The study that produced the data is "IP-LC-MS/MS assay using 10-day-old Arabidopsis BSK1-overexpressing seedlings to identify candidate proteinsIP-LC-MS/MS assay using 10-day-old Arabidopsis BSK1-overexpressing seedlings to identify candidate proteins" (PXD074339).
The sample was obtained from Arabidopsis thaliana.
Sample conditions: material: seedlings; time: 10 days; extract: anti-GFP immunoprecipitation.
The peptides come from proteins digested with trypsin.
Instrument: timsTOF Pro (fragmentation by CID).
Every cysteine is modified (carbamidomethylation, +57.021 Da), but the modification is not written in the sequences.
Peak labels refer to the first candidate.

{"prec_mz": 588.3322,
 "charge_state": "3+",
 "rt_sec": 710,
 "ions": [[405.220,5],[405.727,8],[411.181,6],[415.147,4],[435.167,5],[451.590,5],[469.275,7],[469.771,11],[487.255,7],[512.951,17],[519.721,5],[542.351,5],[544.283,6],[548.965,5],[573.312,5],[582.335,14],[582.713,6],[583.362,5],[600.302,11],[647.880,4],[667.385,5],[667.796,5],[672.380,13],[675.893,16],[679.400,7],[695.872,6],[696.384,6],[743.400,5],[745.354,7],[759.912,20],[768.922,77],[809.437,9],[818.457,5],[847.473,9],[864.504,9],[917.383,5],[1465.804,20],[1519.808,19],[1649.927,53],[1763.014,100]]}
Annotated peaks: 487.26 y4; 672.38 y6; 809.44 y7; 405.22 y7^2; 675.89 y12^2; 1465.80 y13; 768.92 y14^2; 512.95 y14^3; 1649.93 y15; 667.39 y12-NH3^2; 1519.81 y14-NH3; 759.91 y14-H2O^2; 469.28 b9-NH3^2; 582.34 precursor-H2O^3; 1763.01 precursor
Plausible peptides:
  LIADGKLDKHGKPNEK	probable
Elemental formula: C77H131N23O24
Precursor error: +0.6 ppm
Bond coverage: 7 of 15
Neutral mass: 1761.975 Da
Residues the ladder does not order: G5-K9, G11-K12, P13-K16